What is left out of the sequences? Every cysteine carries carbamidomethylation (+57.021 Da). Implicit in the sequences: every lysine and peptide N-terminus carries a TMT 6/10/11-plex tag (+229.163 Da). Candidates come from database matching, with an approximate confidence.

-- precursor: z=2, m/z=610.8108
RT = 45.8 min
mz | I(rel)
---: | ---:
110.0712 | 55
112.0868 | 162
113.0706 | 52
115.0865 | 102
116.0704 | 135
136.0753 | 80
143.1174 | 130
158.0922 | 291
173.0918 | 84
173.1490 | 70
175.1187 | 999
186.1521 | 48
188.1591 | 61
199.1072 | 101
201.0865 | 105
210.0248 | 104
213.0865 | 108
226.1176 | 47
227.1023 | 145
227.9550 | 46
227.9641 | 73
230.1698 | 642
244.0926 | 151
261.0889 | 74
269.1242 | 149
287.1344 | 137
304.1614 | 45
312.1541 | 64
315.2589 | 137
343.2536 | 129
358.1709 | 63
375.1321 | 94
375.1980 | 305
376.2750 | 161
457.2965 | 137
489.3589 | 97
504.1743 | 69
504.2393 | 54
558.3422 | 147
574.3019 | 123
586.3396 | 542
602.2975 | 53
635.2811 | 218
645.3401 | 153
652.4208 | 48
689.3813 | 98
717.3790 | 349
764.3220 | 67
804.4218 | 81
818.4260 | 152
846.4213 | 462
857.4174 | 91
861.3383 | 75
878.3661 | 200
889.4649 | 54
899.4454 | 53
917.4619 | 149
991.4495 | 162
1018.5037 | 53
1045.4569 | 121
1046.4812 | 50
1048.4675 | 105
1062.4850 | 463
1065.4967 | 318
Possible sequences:
- LNEMEAER	99%
Mods: only the fixed ones
Formula: C47[13C]4H86N13[15N]O18S
Calculated mass: 1219.6070 Da
Precursor mass error: +0.1 ppm
Share of listed intensity explained: 64%
Bond coverage: 7 of 7
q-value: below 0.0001
Source protein: Myosin heavy chain-like, isoform B (Mhcl, Q8INC3)
Residues: 1920-1927
Species: Drosophila melanogaster
Measured neutral mass: 1219.607 Da
Residues whose order the peaks leave open: none
Fragment annotation: 175.1187 y1; 304.1614 y2; 375.1980 y3; 504.2393 y4; 635.2811 y5; 764.3220 y6; 878.3661 y7; 343.2536 b1; 457.2965 b2; 586.3396 b3; 717.3790 b4; 846.4213 b5; 917.4619 b6; 158.0922 y1-NH3; 287.1344 y2-NH3; 358.1709 y3-NH3; 861.3383 y7-NH3; 899.4454 b6-H2O; 315.2589 a1; 558.3422 a3; 689.3813 a4; 818.4260 a5; 889.4649 a6; 602.2975 precursor-NH3++; 173.0918 internal EA-CO; 201.0865 internal EA; 244.0926 internal NE; 261.0889 internal EM; 375.1321 internal NEM; 504.1743 internal NEME; 112.0868 immonium R-NH3; 230.1698 cleaved tag

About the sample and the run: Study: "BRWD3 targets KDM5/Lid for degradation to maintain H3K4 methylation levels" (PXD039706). The sample derives from Drosophila melanogaster. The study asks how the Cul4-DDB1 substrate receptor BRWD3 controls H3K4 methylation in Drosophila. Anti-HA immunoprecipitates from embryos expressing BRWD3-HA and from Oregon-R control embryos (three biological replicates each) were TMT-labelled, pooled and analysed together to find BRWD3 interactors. Peptides were generated by digestion with trypsin. Acquisition: HCD on Orbitrap Fusion.